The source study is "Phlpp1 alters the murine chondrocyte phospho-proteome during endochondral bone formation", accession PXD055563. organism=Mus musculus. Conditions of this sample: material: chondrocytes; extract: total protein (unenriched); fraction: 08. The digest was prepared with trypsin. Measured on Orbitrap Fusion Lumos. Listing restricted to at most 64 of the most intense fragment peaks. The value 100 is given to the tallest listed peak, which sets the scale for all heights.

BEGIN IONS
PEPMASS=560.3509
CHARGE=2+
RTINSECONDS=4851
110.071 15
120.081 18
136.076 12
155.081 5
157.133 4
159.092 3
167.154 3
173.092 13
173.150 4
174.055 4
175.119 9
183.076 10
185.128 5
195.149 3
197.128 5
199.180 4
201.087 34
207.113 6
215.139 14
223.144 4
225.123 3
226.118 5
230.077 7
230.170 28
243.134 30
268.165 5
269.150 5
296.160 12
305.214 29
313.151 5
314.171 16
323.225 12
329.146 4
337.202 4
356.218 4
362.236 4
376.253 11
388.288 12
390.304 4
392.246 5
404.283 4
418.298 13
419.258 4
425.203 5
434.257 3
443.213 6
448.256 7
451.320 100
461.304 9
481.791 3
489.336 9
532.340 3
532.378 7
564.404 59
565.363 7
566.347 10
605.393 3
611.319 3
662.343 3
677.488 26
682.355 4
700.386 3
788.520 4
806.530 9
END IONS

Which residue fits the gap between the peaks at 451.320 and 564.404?
That is a gap of 113.084, so it matches leucine or isoleucine (L/I) (residue mass 113.084).

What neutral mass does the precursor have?
Multiplying (m/z − 1.00728) by 2 gives a neutral mass of 1118.687 Da.

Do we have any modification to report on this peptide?
Yes, the following: a TMTpro tag on K7.

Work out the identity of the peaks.
451.32 (y1), 564.40 (y2), 677.49 (y3), 806.53 (y4), 201.09 (b2), 314.17 (b3), 443.21 (b4), 788.52 (y4-H2O), 183.08 (b2-H2O), 296.16 (b3-H2O), 425.20 (b4-H2O), 173.09 (a2), 157.13 (internal AL-CO), 185.13 (internal AL), 215.14 (internal LE-CO), 225.12 (internal LE-H2O), 243.13 (internal LE), 356.22 (internal LEL), 305.21 (tag ion)

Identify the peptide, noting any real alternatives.
EALELLK[TMTpro] (confidence 0.95)

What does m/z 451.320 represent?
m/z 451.320 is identified as y1, representing the last residue (K), charge 1+.

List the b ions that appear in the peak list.
b2, b3 and b4.

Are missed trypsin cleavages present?
None present.